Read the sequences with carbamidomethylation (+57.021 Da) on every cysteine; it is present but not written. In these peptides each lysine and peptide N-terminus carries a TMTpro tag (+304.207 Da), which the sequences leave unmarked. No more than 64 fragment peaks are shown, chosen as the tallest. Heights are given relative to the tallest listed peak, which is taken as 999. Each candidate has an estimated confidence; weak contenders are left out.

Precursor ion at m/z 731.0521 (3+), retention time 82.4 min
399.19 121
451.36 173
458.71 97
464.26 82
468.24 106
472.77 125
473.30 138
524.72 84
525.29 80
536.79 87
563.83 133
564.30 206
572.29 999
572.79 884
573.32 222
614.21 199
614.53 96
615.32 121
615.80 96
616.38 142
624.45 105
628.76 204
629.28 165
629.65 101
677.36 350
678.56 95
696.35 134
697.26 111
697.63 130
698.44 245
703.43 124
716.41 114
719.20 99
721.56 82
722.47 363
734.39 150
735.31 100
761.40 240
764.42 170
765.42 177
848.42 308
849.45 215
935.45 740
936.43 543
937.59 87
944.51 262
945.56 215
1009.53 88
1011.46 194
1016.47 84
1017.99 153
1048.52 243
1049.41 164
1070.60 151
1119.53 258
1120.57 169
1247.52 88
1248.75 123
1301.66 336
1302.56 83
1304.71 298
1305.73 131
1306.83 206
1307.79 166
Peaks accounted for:
399.19 → y3 +SHR
614.21 → y5 +SQ
761.40 → y6 +F
848.42 → y7 +S
935.45 → y8 +S
468.24 → y8++
1048.52 → y9 +L
524.72 → y9++
1119.53 → y10 +A
1247.52 → y11 +Q
624.45 → y11++
564.30 → b3 +DGS
677.36 → b4 +L
734.39 → b5 +G
944.51 → b7 +PI
572.29 → b9++ +QA
678.56 → b4 13C
849.45 → y7 13C
936.43 → y8 13C
1049.41 → y9 13C
1120.57 → y10 13C
Proposed peptide: DGSLGPIQALSSFSQSHR - 99%
Modified residues: only the fixed ones; Theoretical neutral mass: 2190.1354 Da; Matched intensity: 44%; Backbone bonds with an ion: 11 of 17; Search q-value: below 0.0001; Order not fixed by the main ion series: D1-S3, P6-I7, S14-Q15, S16-R18

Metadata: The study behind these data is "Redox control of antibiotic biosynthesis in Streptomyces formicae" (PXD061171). The sample was prepared from Streptomyces formicae. Sample details: material: whole-cell biomass; medium: SFM agar; time: 5 days growth. The digest was prepared with trypsin. Instrument used: Orbitrap Eclipse. Fragmentation used: CID. MS2 resolution: low (0.5 m/z tolerance).